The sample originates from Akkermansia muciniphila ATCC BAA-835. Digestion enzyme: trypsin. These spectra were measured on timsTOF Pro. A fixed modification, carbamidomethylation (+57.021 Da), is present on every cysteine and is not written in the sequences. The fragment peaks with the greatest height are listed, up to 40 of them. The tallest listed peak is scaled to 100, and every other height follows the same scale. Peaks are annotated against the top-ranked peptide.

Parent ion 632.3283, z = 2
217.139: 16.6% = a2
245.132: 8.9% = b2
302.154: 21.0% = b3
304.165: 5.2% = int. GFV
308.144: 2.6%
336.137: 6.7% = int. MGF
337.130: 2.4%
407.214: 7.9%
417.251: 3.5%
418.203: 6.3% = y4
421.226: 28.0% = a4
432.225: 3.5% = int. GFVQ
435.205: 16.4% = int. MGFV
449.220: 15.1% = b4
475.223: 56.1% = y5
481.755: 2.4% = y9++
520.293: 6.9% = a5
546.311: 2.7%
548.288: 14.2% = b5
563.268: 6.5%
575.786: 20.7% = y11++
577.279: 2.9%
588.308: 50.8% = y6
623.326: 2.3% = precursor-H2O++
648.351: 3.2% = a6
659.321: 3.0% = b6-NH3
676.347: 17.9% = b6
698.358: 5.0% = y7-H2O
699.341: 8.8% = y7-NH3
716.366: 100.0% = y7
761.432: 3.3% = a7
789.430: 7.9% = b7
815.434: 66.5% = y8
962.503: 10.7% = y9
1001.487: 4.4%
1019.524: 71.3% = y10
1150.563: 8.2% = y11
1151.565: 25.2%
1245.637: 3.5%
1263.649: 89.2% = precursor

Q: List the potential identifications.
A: IMGFVQLGGGER
P(correct): 99%

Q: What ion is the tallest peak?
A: m/z 716.366 is labelled y7, which refers to the last 7 residues (QLGGGER), charge 1+.

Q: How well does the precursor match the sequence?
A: m/z calculated: 632.3293. Resulting error: -1.7 ppm.